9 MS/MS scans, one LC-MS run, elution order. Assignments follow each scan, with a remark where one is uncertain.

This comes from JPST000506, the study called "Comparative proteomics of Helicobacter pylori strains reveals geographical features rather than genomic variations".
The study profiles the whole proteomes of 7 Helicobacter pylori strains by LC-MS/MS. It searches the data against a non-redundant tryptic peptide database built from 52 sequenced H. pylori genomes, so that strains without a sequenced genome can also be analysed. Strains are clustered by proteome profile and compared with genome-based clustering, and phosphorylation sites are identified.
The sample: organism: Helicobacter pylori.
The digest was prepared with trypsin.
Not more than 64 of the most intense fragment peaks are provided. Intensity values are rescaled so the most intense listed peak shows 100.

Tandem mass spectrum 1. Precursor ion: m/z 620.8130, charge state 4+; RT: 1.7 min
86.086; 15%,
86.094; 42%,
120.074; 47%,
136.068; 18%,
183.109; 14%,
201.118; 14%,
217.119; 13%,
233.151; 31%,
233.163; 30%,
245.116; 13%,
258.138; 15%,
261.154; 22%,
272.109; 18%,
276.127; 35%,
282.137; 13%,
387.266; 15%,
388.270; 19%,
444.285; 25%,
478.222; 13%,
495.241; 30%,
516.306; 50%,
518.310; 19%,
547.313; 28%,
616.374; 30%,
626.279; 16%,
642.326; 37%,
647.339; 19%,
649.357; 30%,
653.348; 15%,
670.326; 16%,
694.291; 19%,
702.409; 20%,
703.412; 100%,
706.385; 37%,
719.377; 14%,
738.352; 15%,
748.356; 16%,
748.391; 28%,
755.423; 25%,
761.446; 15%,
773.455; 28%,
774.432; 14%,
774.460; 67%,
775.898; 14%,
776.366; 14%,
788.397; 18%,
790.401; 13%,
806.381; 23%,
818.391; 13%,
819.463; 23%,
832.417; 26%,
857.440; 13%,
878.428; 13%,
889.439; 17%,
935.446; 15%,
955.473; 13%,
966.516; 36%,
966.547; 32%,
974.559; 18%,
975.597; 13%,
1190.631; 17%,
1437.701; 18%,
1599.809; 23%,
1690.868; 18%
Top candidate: EVAEAVAFLLSDHSSYITGETLK [50%]; alternatively anything else [50%]
Labelled peaks:
y5	547.31
y7	761.45
y14++	775.90
y13	1437.70

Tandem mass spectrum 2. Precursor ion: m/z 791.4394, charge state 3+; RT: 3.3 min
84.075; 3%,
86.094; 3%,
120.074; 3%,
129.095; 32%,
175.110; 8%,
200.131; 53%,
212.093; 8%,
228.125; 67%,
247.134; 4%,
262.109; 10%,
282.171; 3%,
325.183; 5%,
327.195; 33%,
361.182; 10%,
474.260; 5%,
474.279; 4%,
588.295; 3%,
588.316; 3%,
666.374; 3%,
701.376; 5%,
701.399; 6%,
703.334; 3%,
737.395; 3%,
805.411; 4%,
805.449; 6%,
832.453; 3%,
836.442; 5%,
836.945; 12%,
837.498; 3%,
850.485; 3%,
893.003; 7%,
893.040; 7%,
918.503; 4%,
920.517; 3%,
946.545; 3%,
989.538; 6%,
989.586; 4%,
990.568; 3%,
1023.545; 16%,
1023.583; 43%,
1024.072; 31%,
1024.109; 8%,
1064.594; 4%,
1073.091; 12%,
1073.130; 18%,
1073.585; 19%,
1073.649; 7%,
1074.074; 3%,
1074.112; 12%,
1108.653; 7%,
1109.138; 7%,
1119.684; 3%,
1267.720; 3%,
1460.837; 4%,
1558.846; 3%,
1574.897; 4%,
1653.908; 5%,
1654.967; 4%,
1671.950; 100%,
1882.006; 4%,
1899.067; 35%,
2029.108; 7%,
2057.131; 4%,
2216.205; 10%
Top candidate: [+57.0215]-VAVFNLPNLNNLAITNYIRR [20%]; alternatively [+57.0215]-VAVFNLPNLNNLAITNYLRR [20%]; alternatively anything else [60%]
These differ only by I and L, which have the same mass.
Labelled peaks (first sequence):
imm. L/I	86.09
b4	474.28
b5	588.32
b6	701.40
y15++	893.00
y7-NH3	918.50
y8-NH3	989.54
y17++	1023.58
y18-NH3++	1064.59
y18++	1073.09
y18++ M+1	1073.59
y9	1119.68
y12	1460.84
y13	1574.90
y14-H2O	1653.91
y14	1671.95
y16-NH3	1882.01
y16	1899.07
y17-NH3	2029.11
y19	2216.21

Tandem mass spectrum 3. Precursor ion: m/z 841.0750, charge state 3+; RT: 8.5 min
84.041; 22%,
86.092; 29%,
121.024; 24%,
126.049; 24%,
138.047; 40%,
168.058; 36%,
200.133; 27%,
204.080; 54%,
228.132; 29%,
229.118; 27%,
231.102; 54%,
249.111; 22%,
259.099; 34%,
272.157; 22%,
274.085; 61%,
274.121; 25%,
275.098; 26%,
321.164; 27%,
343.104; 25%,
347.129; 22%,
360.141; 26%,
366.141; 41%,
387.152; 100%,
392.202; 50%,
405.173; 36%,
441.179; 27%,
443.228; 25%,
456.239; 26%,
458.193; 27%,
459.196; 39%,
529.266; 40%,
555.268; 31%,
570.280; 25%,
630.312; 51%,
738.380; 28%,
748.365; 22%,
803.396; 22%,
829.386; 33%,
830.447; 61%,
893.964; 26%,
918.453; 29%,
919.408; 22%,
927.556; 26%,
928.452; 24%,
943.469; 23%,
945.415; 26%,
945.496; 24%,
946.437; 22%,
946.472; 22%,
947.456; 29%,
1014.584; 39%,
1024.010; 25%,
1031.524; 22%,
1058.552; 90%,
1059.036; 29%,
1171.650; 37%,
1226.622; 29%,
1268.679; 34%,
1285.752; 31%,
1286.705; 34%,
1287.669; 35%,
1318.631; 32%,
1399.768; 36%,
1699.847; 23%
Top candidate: EFQAC[+57.0215]VSWNIN[+0.9840]LLDSLTHASSK [45%]; alternatively EFQAC[+57.0215]VSWN[+0.9840]INLLDSLTHASSK [30%]; alternatively EFQAC[+57.0215]VSWNINLLDSLTHASSK as its M+1 isotope [10%]; alternatively anything else [15%]
Labelled peaks (first sequence):
b3	405.17
b4-NH3	459.20
y5	529.27
y6	630.31
y8	830.45
y16++	893.96
y9-NH3	928.45
y17++	943.47
y10	1058.55
y19++	1059.04
y11	1171.65
y13	1399.77
y15	1699.85

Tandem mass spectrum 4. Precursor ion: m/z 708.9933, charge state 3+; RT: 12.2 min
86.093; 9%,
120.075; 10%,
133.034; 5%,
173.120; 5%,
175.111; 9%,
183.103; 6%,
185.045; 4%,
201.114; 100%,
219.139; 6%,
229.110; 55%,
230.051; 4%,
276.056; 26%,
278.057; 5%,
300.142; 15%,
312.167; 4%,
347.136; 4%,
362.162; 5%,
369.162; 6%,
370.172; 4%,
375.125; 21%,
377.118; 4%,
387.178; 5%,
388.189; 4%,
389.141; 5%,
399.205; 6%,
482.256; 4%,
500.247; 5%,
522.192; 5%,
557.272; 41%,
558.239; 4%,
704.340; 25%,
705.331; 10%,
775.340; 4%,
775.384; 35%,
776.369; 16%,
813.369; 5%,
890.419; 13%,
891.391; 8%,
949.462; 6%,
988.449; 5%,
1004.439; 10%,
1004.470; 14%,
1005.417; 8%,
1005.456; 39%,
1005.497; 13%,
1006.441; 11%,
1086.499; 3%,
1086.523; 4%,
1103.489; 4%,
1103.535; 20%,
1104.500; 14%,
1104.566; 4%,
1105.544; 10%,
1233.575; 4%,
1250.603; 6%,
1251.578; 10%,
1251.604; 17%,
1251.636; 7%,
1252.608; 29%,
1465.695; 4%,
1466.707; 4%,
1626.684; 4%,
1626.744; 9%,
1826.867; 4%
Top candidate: DLASLC[+57.0215]DVFVN[+0.9840]DAFGTSHR [65%]; alternatively DLASLC[+57.0215]DVFVNDAFGTSHR as its M+1 isotope [25%]
A deamidated peptide is hard to tell from a heavier isotope of the unmodified one.
Labelled peaks (first sequence):
y7++	388.19
y3	399.21
b5-H2O	482.26
y5	557.27
y6	704.34
b7	775.34
y7	775.38
y14++	813.37
y8	890.42
y9	1005.46
y10-H2O	1086.50
y10	1104.50
y11-H2O	1233.58
y11	1251.58
y13	1465.70
y13 M+1	1466.71

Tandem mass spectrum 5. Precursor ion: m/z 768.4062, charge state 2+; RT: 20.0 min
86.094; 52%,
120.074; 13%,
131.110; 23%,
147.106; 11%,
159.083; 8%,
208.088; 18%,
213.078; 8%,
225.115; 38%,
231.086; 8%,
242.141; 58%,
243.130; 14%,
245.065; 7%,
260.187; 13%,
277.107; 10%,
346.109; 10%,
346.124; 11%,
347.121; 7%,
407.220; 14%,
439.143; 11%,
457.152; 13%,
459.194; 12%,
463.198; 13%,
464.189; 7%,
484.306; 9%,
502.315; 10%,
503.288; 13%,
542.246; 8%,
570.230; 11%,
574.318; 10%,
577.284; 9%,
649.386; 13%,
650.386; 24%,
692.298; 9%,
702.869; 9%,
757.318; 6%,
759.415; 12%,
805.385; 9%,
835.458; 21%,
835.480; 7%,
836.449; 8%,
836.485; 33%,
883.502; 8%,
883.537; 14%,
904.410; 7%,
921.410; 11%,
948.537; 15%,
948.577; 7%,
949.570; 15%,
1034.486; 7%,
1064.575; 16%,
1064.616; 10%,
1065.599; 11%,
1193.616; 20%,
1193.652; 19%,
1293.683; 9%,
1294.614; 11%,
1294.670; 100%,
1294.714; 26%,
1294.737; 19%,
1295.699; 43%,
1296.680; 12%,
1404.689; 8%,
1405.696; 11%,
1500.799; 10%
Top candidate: LQ[+0.9840]TEDLWFEILK [60%]; alternatively anything else [40%]
Labelled peaks:
imm. L/I	86.09
b2	243.13
y4-H2O	484.31
y4	502.32
b5-H2O	570.23
y5	649.39
y11-H2O++	702.87
y6	835.48
y7	948.54
b8	1034.49
y10	1293.68
y11-H2O	1404.69
y11-NH3	1405.70

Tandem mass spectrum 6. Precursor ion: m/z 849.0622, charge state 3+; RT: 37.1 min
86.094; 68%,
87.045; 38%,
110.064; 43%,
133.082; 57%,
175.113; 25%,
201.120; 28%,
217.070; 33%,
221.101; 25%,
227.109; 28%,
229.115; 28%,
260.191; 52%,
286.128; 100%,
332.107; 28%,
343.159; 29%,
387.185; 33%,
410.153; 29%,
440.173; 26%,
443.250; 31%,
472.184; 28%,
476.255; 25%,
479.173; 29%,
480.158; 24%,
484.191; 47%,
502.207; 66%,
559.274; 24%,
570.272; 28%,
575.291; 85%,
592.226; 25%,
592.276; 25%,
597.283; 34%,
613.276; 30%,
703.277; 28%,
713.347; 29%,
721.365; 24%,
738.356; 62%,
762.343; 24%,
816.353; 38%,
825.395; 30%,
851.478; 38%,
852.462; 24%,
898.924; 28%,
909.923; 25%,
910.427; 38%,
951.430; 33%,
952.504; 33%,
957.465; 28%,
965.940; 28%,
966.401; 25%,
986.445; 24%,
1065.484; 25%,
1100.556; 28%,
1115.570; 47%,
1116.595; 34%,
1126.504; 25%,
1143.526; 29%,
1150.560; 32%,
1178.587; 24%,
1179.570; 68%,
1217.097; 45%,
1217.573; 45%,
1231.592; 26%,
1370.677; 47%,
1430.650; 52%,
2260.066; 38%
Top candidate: LGDTDLIAEVEHDYTIYGEELK with a sodium ion in place of a proton (+21.982 Da) (unlocalised) [40%]; alternatively anything else [60%]
Labelled peaks:
imm. L/I	86.09
internal-DTD	332.11
b4	387.19
internal-TDLI	443.25
b5	502.21
b6-H2O	597.28
y6	738.36
y8	952.50
y16++	965.94
y9	1115.57
b20++	1143.53
b13	1430.65
y19	2260.07

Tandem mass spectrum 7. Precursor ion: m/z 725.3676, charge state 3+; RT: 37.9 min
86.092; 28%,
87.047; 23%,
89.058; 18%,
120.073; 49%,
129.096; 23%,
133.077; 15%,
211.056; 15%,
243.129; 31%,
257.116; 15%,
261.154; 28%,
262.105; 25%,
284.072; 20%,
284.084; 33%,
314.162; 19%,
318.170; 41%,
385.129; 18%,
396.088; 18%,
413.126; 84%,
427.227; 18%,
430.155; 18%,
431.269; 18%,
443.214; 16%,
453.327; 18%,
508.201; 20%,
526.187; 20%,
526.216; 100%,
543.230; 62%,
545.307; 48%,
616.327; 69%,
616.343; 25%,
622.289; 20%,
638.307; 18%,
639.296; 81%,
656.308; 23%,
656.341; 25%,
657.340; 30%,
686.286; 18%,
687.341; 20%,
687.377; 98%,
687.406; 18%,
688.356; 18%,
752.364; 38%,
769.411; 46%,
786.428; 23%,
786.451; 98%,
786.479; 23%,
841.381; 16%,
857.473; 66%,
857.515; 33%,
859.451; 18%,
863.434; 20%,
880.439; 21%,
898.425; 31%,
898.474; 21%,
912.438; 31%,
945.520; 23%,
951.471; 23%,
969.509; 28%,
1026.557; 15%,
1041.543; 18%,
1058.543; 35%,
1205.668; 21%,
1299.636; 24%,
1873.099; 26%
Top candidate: [+57.0215]-QDELLLEAFNSAVAANIGNK [30%]; alternatively QD[+57.0215]ELLLEAFNSAVAANIGNK [30%]; alternatively QDE[+57.0215]LLLEAFNSAVAANIGNK [5%]; alternatively anything else [35%]
Localization is not certain.
Labelled peaks (first sequence):
y2	261.15
b2-NH3	284.08
b3-NH3	413.13
b3	430.16
y4	431.27
b4-NH3	526.22
b4	543.23
y5	545.31
y6	616.34
b5-H2O	638.31
b5-NH3	639.30
y7	687.38
b6	769.41
y8	786.45
y9	857.47
b7-H2O	880.44
b8-H2O	951.47
y11-NH3	1041.54
y11	1058.54
b11-H2O	1299.64

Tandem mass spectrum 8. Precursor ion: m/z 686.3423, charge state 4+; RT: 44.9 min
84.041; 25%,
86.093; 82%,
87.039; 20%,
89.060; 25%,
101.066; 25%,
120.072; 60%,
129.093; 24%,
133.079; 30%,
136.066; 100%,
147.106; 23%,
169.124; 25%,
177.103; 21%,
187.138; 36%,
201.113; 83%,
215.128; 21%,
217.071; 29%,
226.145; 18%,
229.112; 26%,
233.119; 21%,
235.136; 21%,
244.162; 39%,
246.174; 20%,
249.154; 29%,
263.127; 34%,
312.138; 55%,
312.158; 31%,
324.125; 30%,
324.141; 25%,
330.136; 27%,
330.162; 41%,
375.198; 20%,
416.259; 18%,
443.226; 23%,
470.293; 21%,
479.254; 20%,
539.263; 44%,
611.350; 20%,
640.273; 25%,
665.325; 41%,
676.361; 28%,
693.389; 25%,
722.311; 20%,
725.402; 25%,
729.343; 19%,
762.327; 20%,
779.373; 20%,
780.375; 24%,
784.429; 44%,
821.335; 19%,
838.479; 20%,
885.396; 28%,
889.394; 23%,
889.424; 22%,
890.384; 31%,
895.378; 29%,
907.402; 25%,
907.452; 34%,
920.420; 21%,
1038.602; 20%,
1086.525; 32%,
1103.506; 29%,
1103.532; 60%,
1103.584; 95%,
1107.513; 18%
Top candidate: DTLIYPYSFYVYLPVQNGENFAK as its M+1 isotope [60%]; alternatively anything else [40%]
Labelled peaks:
imm. L/I	86.09
y2-NH3++	101.07
b3-H2O	312.16
b3	330.16
y4	479.25
y6	665.33
y7-NH3	762.33
y7	779.37
y7 M+1	780.38
y8-H2O	889.42
y8-NH3	890.38
y8	907.40
y10-NH3	1086.53
y10	1103.53

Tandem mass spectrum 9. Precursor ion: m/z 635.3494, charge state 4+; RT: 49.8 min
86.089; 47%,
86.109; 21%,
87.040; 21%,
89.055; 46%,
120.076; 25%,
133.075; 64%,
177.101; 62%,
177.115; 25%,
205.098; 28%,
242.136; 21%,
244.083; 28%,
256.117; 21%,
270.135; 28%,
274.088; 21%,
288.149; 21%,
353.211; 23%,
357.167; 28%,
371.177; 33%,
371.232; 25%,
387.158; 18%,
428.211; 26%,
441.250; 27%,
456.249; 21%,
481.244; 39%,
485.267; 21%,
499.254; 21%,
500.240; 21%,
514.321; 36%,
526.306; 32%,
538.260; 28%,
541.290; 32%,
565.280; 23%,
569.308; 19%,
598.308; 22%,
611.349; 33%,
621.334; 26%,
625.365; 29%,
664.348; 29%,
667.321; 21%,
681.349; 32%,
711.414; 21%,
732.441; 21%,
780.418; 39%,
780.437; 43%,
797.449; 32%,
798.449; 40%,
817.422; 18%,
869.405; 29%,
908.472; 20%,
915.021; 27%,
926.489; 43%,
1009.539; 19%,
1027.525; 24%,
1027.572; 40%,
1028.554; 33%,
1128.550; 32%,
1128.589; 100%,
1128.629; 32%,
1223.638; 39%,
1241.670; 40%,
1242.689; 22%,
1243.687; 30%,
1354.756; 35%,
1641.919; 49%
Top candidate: IALQN[+0.9840]AVSVSSLLLTTEATVHEIK [55%]; alternatively IALQNAVSVSSLLLTTEATVHEIK as its M+1 isotope [30%]; alternatively IALQ[+0.9840]NAVSVSSLLLTTEATVHEIK [10%]
Labelled peaks (first sequence):
y3-H2O	371.23
internal-ALQN[+0.9840]	428.21
y4	526.31
b5	541.29
y11++	621.33
y5	625.37
b7	711.41
b8-H2O	780.42
y7	797.45
b8	798.45
y8-H2O	908.47
y8	926.49
y9-H2O	1009.54
y9	1027.53
y10	1128.59
y11	1241.67
y12	1354.76
y15	1641.92